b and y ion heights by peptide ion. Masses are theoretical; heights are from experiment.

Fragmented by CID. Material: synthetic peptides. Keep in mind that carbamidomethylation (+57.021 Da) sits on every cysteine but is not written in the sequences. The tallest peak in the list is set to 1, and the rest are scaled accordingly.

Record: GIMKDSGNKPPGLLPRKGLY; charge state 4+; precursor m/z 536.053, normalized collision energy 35
657.700 | 1.00 = y(18)+++
605.869 | 0.96 = y(11)++
404.248 | 0.42 = y(11)+++
733.436 | 0.26 = y(6)
545.275 | 0.21 = b(5)
614.019 | 0.20 = y(17)+++
557.343 | 0.18 = y(10)++
648.342 | 0.18 = b(13)++
654.044 | 0.10 = b(19)+++
856.478 | 0.09 = y(16)++
367.221 | 0.07 = y(6)++
484.961 | 0.07 = y(13)+++
571.321 | 0.07 = y(16)+++
803.372 | 0.07 = b(8)
931.467 | 0.07 = b(9)
669.916 | 0.06 = y(12)++
423.763 | 0.04 = y(7)++
591.800 | 0.04 = b(12)++
430.248 | 0.03 = b(4)
446.947 | 0.03 = y(12)+++
563.290 | 0.03 = b(11)++
597.342 | 0.03 = b(17)+++
704.884 | 0.03 = b(14)++
798.965 | 0.03 = y(15)++
171.113 | 0.02 = b(2)
182.081 | 0.02 = y(1)
480.282 | 0.02 = y(4)
503.968 | 0.02 = y(14)+++
508.816 | 0.02 = y(9)++
554.643 | 0.02 = b(16)+++
616.349 | 0.02 = b(18)+++
689.329 | 0.02 = b(7)
726.938 | 0.02 = y(13)++
846.520 | 0.02 = y(7)
302.153 | 0.01 = b(3)
371.897 | 0.01 = y(10)+++
375.862 | 0.01 = b(11)+++
502.610 | 0.01 = b(15)+++
514.763 | 0.01 = b(10)++
632.307 | 0.01 = b(6)

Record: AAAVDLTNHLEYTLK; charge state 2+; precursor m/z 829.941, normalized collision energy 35
1118.584 | 1.00 = y(9)
1346.695 | 0.68 = y(11)
1017.536 | 0.60 = y(8)
723.385 | 0.55 = y(12)++
1135.574 | 0.52 = b(11)
758.904 | 0.48 = y(13)++
766.435 | 0.48 = y(6)
903.493 | 0.42 = y(7)
524.308 | 0.35 = y(4)
616.338 | 0.35 = y(10)++
1298.638 | 0.35 = b(12)
653.350 | 0.33 = y(5)
1006.532 | 0.33 = b(10)
1231.668 | 0.33 = y(10)
673.851 | 0.28 = y(11)++
794.422 | 0.27 = y(14)++
700.346 | 0.23 = b(13)++
893.448 | 0.18 = b(9)
756.389 | 0.15 = b(8)
1512.769 | 0.15 = b(14)
361.245 | 0.13 = y(3)
428.214 | 0.13 = b(5)
642.346 | 0.13 = b(7)
1399.685 | 0.12 = b(13)
313.187 | 0.08 = b(4)
541.298 | 0.08 = b(6)
260.197 | 0.05 = y(2)
509.272 | 0.05 = y(8)++
568.291 | 0.05 = b(11)++
1445.763 | 0.05 = y(12)
452.250 | 0.03 = y(7)++
503.769 | 0.03 = b(10)++
559.796 | 0.03 = y(9)++
649.822 | 0.03 = b(12)++

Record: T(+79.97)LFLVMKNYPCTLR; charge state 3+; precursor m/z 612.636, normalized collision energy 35
646.334 | 1.00 = y(5)
697.868 | 0.94 = y(11)++
595.788 | 0.88 = b(9)++
591.792 | 0.63 = y(9)++
442.174 | 0.50 = b(3)
323.671 | 0.43 = y(5)++
641.326 | 0.29 = y(10)++
526.271 | 0.27 = y(8)++
654.326 | 0.26 = b(5)
555.258 | 0.21 = b(4)
405.202 | 0.16 = y(6)++
771.402 | 0.16 = y(12)++
462.224 | 0.12 = y(7)++
549.281 | 0.10 = y(4)
724.329 | 0.10 = b(11)++
457.234 | 0.09 = b(7)++
1027.505 | 0.07 = b(8)
295.105 | 0.06 = b(2)
514.256 | 0.06 = b(8)++
809.397 | 0.06 = y(6)
389.251 | 0.05 = y(3)
774.853 | 0.05 = b(12)++
785.367 | 0.05 = b(6)
1190.568 | 0.05 = b(9)
827.944 | 0.04 = y(13)++
831.395 | 0.03 = b(13)++
275.144 | 0.02 = y(4)++
644.314 | 0.02 = b(10)++
913.462 | 0.02 = b(7)
923.440 | 0.02 = y(7)
1051.535 | 0.02 = y(8)

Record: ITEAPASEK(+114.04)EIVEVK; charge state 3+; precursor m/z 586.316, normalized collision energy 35
771.904 | 1.00 = y(13)++
671.864 | 0.32 = y(11)++
822.428 | 0.21 = y(14)++
707.383 | 0.20 = y(12)++
215.139 | 0.07 = b(2)
246.181 | 0.03 = y(2)
415.219 | 0.03 = b(4)
474.292 | 0.03 = y(4)
479.782 | 0.03 = y(7)++
375.224 | 0.02 = y(3)
716.419 | 0.02 = y(6)
756.383 | 0.02 = b(13)++
512.271 | 0.01 = b(5)

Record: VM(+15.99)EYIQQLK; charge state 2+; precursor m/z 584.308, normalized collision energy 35
921.504 | 1.00 = y(7)
792.461 | 0.26 = y(6)
516.314 | 0.22 = y(4)
534.773 | 0.22 = y(8)++
629.398 | 0.20 = y(5)
247.111 | 0.14 = b(2)
376.154 | 0.11 = b(3)
539.217 | 0.10 = b(4)
652.301 | 0.10 = b(5)
1021.502 | 0.09 = b(8)
388.255 | 0.07 = y(3)
780.360 | 0.05 = b(6)
908.418 | 0.05 = b(7)
260.197 | 0.03 = y(2)
1068.539 | 0.03 = y(8)

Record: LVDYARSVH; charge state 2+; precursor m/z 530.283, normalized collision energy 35
847.406 | 1.00 = y(7)
904.489 | 0.81 = b(8)
424.206 | 0.61 = y(7)++
473.741 | 0.30 = y(8)++
732.379 | 0.26 = y(6)
366.693 | 0.22 = y(6)++
498.278 | 0.21 = y(4)
569.315 | 0.17 = y(5)
328.187 | 0.15 = b(3)
156.077 | 0.12 = y(1)
213.160 | 0.10 = b(2)
491.250 | 0.08 = b(4)
452.748 | 0.07 = b(8)++
718.388 | 0.06 = b(6)
805.420 | 0.05 = b(7)
342.177 | 0.04 = y(3)
403.214 | 0.03 = b(7)++
946.474 | 0.03 = y(8)
359.698 | 0.01 = b(6)++
562.287 | 0.01 = b(5)

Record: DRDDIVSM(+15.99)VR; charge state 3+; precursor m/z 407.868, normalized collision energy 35
508.255 | 1.00 = y(4)
615.273 | 0.69 = b(5)
357.674 | 0.60 = b(6)++
401.190 | 0.48 = b(7)++
304.165 | 0.38 = y(5)++
475.734 | 0.37 = y(8)++
607.323 | 0.21 = y(5)
502.189 | 0.19 = b(4)
254.631 | 0.15 = y(4)++
387.162 | 0.15 = b(3)
274.187 | 0.12 = y(2)
308.140 | 0.12 = b(5)++
474.708 | 0.12 = b(8)++
714.342 | 0.09 = b(6)
421.223 | 0.08 = y(3)
553.785 | 0.08 = y(9)++
524.242 | 0.06 = b(9)++
175.119 | 0.05 = y(1)
418.221 | 0.04 = y(7)++
251.598 | 0.03 = b(4)++
360.707 | 0.03 = y(6)++
211.115 | 0.02 = y(3)++
272.135 | 0.02 = b(2)

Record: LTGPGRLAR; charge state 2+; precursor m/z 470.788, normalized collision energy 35
363.722 | 1.00 = y(7)++
766.457 | 0.79 = b(8)
414.246 | 0.75 = y(8)++
175.119 | 0.64 = y(1)
359.240 | 0.32 = y(3)
335.211 | 0.31 = y(6)++
215.139 | 0.16 = b(2)
383.732 | 0.15 = b(8)++
582.336 | 0.15 = b(6)
726.437 | 0.14 = y(7)
246.156 | 0.11 = y(2)
695.420 | 0.08 = b(7)
669.415 | 0.06 = y(6)
426.235 | 0.05 = b(5)
572.363 | 0.05 = y(5)
369.213 | 0.03 = b(4)
515.341 | 0.03 = y(4)
827.485 | 0.03 = y(8)
258.174 | 0.02 = y(4)++
272.160 | 0.02 = b(3)
291.672 | 0.02 = b(6)++

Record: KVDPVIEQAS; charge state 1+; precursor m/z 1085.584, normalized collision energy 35
980.541 | 1.00 = b(9)
743.393 | 0.98 = y(7)
781.445 | 0.39 = b(7)
909.504 | 0.39 = b(8)
652.403 | 0.33 = b(6)
539.319 | 0.11 = b(5)
858.420 | 0.06 = y(8)
343.198 | 0.03 = b(3)
547.272 | 0.03 = y(5)
434.188 | 0.02 = y(4)
957.489 | 0.02 = y(9)
440.250 | 0.01 = b(4)

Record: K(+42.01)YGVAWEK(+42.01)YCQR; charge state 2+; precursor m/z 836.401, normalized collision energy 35
1182.536 | 1.00 = y(8)
1111.499 | 0.76 = y(7)
925.420 | 0.49 = y(6)
626.271 | 0.41 = y(4)
1338.626 | 0.41 = y(10)
796.377 | 0.40 = y(5)
463.208 | 0.27 = y(3)
1046.531 | 0.25 = b(8)
391.198 | 0.24 = b(3)
747.382 | 0.23 = b(6)
490.266 | 0.22 = b(4)
1209.594 | 0.20 = b(9)
561.303 | 0.19 = b(5)
334.176 | 0.14 = b(2)
876.425 | 0.13 = b(7)
1281.604 | 0.08 = y(9)
1497.683 | 0.07 = b(11)
303.178 | 0.06 = y(2)
669.817 | 0.06 = y(10)++
751.348 | 0.06 = y(11)++
605.301 | 0.05 = b(9)++
1369.625 | 0.04 = b(10)
591.772 | 0.03 = y(8)++
749.345 | 0.02 = b(11)++
374.195 | 0.01 = b(6)++

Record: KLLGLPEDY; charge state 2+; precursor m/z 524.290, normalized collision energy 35
866.498 | 1.00 = b(8)
355.270 | 0.67 = b(3)
751.471 | 0.53 = b(7)
182.081 | 0.49 = y(1)
297.108 | 0.49 = y(2)
412.292 | 0.47 = b(4)
693.309 | 0.46 = y(6)
433.753 | 0.41 = b(8)++
636.288 | 0.37 = y(5)
806.393 | 0.29 = y(7)
242.186 | 0.25 = b(2)
426.151 | 0.14 = y(3)
622.429 | 0.10 = b(6)
376.239 | 0.02 = b(7)++
263.192 | 0.01 = b(5)++

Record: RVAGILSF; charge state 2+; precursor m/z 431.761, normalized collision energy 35
610.404 | 1.00 = b(6)
697.436 | 0.88 = b(7)
253.118 | 0.79 = y(2)
497.319 | 0.72 = b(5)
366.202 | 0.49 = y(3)
166.086 | 0.45 = y(1)
349.221 | 0.34 = b(7)++
305.705 | 0.03 = b(6)++
327.214 | 0.03 = b(3)
256.177 | 0.02 = b(2)
536.308 | 0.02 = y(5)
607.345 | 0.02 = y(6)
384.235 | 0.01 = b(4)